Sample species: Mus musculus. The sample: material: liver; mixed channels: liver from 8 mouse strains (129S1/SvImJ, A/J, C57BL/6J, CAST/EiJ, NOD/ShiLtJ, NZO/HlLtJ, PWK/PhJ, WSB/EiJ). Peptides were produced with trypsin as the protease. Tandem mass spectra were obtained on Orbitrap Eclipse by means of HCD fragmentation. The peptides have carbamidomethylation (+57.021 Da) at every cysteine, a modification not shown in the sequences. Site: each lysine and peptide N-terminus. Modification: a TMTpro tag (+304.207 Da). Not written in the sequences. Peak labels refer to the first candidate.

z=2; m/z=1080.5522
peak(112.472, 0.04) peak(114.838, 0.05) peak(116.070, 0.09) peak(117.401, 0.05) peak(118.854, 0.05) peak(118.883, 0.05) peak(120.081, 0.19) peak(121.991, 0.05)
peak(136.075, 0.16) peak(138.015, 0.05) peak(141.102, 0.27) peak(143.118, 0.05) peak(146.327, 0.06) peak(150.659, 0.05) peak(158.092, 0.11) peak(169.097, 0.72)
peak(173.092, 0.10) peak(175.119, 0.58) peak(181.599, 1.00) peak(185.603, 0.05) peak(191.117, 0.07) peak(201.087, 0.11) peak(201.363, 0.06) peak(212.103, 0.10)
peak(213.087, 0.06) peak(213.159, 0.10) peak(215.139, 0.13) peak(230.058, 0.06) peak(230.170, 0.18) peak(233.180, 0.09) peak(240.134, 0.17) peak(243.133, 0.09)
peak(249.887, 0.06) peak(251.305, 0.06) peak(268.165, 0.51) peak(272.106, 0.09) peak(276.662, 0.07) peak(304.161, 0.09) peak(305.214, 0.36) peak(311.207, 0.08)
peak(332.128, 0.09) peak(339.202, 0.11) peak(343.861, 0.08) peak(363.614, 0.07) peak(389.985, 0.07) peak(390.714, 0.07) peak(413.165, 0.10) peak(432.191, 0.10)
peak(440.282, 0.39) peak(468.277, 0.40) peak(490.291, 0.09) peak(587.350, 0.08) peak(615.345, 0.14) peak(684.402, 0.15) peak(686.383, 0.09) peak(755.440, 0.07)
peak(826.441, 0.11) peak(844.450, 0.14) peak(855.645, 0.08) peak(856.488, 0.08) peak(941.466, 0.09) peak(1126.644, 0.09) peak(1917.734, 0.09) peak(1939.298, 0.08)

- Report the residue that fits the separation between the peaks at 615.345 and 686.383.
  Between the peaks lies a gap of 71.038, matching alanine (A), for which the residue mass is 71.037.

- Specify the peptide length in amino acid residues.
  17 amino acid residues.

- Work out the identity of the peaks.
  y1+ +R at 175.119; y2+ +E at 304.161; y5+ +AVL at 587.350; y6+ +P at 684.402; y7+ +A at 755.440; y8+ +T at 856.488; b1+ +Y at 468.277; b2+ +F at 615.345; b3+ +A at 686.383; b5+ +GT at 844.450; y1-NH3+ at 158.092; b5-H2O+ at 826.441; a1+ at 440.282; internal APA at 240.134; internal PAV at 268.165; internal MAE at 332.128; internal APAV at 339.202; F immonium at 120.081; Y immonium at 136.075; tag ion at 305.214

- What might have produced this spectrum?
  YFAGTMAEETAPAVLER
Est. probability: 99%

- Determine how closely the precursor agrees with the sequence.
  +0.2 ppm, based on a calculated m/z of 1080.5519.